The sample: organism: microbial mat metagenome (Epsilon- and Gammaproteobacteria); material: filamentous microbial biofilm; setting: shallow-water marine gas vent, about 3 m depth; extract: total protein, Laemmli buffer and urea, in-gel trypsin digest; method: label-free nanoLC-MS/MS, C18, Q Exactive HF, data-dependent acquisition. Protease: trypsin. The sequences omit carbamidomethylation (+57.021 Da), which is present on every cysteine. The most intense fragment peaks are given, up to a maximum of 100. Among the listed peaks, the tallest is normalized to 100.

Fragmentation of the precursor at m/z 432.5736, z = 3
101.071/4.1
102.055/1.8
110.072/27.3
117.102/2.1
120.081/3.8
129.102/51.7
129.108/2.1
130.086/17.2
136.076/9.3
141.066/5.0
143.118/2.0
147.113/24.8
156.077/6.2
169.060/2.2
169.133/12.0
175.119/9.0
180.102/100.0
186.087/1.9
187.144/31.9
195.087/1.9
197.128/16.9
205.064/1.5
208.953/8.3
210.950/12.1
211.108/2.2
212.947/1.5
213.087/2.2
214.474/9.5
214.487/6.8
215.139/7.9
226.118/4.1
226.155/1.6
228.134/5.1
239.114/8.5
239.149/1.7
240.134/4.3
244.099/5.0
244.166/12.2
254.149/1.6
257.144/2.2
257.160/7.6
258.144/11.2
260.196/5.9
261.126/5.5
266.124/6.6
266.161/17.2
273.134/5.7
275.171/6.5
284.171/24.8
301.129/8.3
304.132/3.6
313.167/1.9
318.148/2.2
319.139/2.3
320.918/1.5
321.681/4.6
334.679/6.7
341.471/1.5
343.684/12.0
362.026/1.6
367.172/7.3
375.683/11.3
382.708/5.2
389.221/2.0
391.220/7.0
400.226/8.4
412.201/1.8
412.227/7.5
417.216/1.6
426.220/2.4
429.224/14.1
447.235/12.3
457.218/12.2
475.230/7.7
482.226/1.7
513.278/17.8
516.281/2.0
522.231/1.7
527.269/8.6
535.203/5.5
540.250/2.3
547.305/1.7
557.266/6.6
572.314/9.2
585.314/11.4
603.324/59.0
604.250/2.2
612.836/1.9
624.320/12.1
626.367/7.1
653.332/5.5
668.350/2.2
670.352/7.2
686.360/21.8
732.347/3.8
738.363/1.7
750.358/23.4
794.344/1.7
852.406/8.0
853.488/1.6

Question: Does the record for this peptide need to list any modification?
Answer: No.

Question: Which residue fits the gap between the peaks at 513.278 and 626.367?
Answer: Spacing 113.089 -> leucine or isoleucine (L/I), residue mass 113.084.

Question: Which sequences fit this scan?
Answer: ANKENLLTHQK 99%

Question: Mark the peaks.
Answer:
| m/z | ion |
|---|---|
| 147.11 | y1 |
| 275.17 | y2 |
| 412.23 | y3 |
| 513.28 | y4 |
| 257.14 | y4²⁺ |
| 626.37 | y5 |
| 853.49 | y7 |
| 612.84 | y10²⁺ |
| 186.09 | b2 |
| 557.27 | b5 |
| 670.35 | b6 |
| 129.10 | y1-H2O |
| 130.09 | y1-NH3 |
| 257.16 | y2-H2O |
| 258.14 | y2-NH3 |
| 547.31 | y9-NH3²⁺ |
| 169.06 | b2-NH3 |
| 653.33 | b6-NH3 |
| 101.07 | Imm-Q |
| 102.06 | Imm-E |
| 110.07 | Imm-H |